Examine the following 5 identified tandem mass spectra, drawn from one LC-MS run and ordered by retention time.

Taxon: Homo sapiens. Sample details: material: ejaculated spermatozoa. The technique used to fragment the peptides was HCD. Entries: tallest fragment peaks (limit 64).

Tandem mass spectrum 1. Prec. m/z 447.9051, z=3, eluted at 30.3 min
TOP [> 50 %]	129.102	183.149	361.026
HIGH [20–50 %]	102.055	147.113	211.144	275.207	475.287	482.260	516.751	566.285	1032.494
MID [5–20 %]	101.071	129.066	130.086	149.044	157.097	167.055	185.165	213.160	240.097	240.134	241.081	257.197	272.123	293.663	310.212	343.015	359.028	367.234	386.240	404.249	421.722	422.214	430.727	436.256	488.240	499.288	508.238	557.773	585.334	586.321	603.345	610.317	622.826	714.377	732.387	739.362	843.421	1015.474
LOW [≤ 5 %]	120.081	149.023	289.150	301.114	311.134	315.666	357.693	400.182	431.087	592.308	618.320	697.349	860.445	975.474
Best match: PIVGDQEQAEKK
Assignment confidence: firm, 99%
Monoisotopic mass: 1340.6936 Da | Intensity explained: 80%
Peaks accounted for:
101.07 immonium Q
102.06 immonium E
129.10 y(1)-H2O
130.09 y(1)-NH3
147.11 y(1)
157.10 int VG
183.15 a(2)
185.17 int IV-CO
211.14 b(2)
213.16 int IV
257.20 y(2)-H2O
272.12 int VGD
275.21 y(2)
293.66 y(5)-NH3(2+)
301.11 int GDQ
310.21 b(3)
357.69 y(6)-H2O(2+)
367.23 b(4)
386.24 y(3)-H2O
400.18 int VGDQ
404.25 y(3)
421.72 y(7)-H2O(2+)
422.21 y(7)-NH3(2+)
430.73 y(7)(2+)
475.29 y(4)
482.26 b(5)
488.24 y(8)(2+)
508.24 y(9)-NH3(2+)
516.75 y(9)(2+)
557.77 y(10)-NH3(2+)
566.29 y(10)(2+)
585.33 y(5)-H2O
586.32 y(5)-NH3
592.31 b(6)-H2O
603.35 y(5)
610.32 b(6)
622.83 y(11)(2+)
714.38 y(6)-H2O
732.39 y(6)
739.36 b(7)
843.42 y(7)-NH3
860.45 y(7)
975.47 y(8)
1015.47 y(9)-NH3
1032.49 y(9)

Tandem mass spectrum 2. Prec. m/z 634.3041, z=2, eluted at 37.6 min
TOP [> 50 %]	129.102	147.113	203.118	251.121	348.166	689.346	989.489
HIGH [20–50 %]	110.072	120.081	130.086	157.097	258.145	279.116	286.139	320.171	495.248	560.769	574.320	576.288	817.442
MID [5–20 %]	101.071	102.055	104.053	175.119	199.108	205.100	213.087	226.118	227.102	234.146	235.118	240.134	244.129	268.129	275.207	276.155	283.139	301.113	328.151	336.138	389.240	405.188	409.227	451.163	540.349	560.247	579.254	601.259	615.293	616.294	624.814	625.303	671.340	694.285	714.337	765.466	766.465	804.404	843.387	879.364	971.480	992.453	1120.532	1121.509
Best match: FMGDKDGQLEK
Assignment confidence: firm, 99%
Monoisotopic mass: 1266.5914 Da | Intensity explained: 58%
Peaks accounted for:
101.07 immonium Q
102.06 immonium E
104.05 immonium M
120.08 immonium F
129.10 y(1)-H2O
130.09 y(1)-NH3
147.11 y(1)
244.13 int DK
251.12 a(2)
258.15 y(2)-H2O
276.16 y(2)
279.12 b(2)
301.11 int DGQ
336.14 b(3)
389.24 y(3)
409.23 y(7)(2+)
451.16 b(4)
495.25 y(9)(2+)
560.77 y(10)(2+)
574.32 y(5)
579.25 b(5)
625.30 precursor-H2O(2+)
671.34 y(6)-H2O
689.35 y(6)
694.29 b(6)
817.44 y(7)
879.36 b(8)
971.48 y(9)-H2O
989.49 y(9)
992.45 b(9)
1120.53 y(10)

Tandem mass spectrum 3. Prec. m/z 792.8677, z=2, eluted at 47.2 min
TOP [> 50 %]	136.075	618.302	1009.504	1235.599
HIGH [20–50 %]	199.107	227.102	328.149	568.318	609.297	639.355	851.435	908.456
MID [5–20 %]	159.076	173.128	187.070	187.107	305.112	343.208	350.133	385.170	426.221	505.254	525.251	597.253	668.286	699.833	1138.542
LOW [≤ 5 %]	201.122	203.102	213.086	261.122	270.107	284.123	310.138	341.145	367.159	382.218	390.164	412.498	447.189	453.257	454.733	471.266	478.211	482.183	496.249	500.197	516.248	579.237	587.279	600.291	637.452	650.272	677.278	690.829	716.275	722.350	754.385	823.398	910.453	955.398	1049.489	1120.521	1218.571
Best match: DAYPETGPDAPQRPA
Assignment confidence: firm, 99%
Monoisotopic mass: 1583.7216 Da | Intensity explained: 91%
Peaks accounted for:
136.08 immonium Y
159.08 a(2)
187.07 b(2)
187.11 y(2)
199.11 int PE-CO
213.09 int PD
227.10 int PE
261.12 int YP
270.11 int GPD
284.12 int PDA
310.14 int PET-H2O
328.15 int PET
341.15 int GPDA
343.21 y(3)
350.13 b(3)
382.22 int PQR
385.17 int PETG
390.16 int YPE
426.22 y(8)(2+)
447.19 b(4)
453.26 y(4)-H2O
454.73 y(9)(2+)
471.27 y(4)
496.25 y(10)-H2O(2+)
505.25 y(10)(2+)
568.32 y(5)
597.25 int PETGPD
609.30 y(12)-H2O(2+)
618.30 y(12)(2+)
639.36 y(6)
677.28 b(6)
690.83 y(13)-H2O(2+)
699.83 y(13)(2+)
754.39 y(7)
851.44 y(8)
908.46 y(9)
1009.50 y(10)
1138.54 y(11)
1218.57 y(12)-NH3
1235.60 y(12)

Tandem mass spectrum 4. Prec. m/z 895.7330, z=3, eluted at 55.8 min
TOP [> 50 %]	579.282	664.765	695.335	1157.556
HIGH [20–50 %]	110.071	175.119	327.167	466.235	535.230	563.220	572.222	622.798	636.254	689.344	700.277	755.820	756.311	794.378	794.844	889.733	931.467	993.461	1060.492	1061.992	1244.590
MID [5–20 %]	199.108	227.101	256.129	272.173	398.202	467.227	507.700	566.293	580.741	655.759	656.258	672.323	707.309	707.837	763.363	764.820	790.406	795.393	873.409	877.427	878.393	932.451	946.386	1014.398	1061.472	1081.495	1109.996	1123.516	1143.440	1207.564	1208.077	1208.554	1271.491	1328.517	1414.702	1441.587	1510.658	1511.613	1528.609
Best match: [Gln->pyro-Glu]-QEQGHHGQEEQGLSPEHVEVYER
Assignment confidence: firm, 99%
Monoisotopic mass: 2684.1851 Da | Intensity explained: 70%
Peaks accounted for:
110.07 immonium H
175.12 y(1)
199.11 int PE-CO
227.10 int PE
466.24 y(7)(2+)
467.23 y(3)
507.70 b(9)(2+)
563.22 b(5)
566.29 y(4)
572.22 b(10)(2+)
579.28 y(9)(2+)
622.80 y(10)(2+)
636.25 b(11)(2+)
655.76 b(12)-H2O(2+)
656.26 b(12)-NH3(2+)
664.77 b(12)(2+)
695.34 y(5)
700.28 b(6)
755.82 b(14)-H2O(2+)
756.31 b(14)-NH3(2+)
763.36 y(13)-NH3(2+)
764.82 b(14)(2+)
889.73 precursor-H2O(3+)
931.47 y(7)
993.46 y(17)(2+)
1014.40 b(9)
1060.49 y(8)
1061.99 y(18)(2+)
1110.00 b(20)(2+)
1143.44 b(10)
1157.56 y(9)
1244.59 y(10)
1271.49 b(11)
1328.52 b(12)
1414.70 y(12)
1441.59 b(13)
1511.61 b(14)-NH3

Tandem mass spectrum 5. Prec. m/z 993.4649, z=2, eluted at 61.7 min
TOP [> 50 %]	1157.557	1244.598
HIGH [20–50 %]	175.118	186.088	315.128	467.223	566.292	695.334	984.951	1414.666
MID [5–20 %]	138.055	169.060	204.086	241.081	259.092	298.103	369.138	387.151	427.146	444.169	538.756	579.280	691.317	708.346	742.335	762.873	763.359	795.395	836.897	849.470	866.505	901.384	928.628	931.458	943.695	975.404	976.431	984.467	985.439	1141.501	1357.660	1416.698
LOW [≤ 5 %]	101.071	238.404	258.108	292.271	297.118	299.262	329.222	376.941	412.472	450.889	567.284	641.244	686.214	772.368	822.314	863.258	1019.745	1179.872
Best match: GQEEQGLSPEHVEVYER
Assignment confidence: firm, 99%
Monoisotopic mass: 1984.9126 Da | Intensity explained: 69%
Peaks accounted for:
101.07 immonium Q
169.06 b(2)-NH3
175.12 y(1)
186.09 b(2)
241.08 int EE-H2O
258.11 int QE
259.09 int EE
297.12 b(3)-H2O
298.10 b(3)-NH3
315.13 b(3)
369.14 int QEE-H2O
387.15 int QEE
427.15 b(4)-NH3
444.17 b(4)
467.22 y(3)
566.29 y(4)
579.28 y(9)(2+)
695.33 y(5)
742.34 b(7)
762.87 y(13)-H2O(2+)
763.36 y(13)-NH3(2+)
931.46 y(7)
984.47 precursor-H2O(2+)
984.95 precursor-NH3(2+)
1157.56 y(9)
1244.60 y(10)
1357.66 y(11)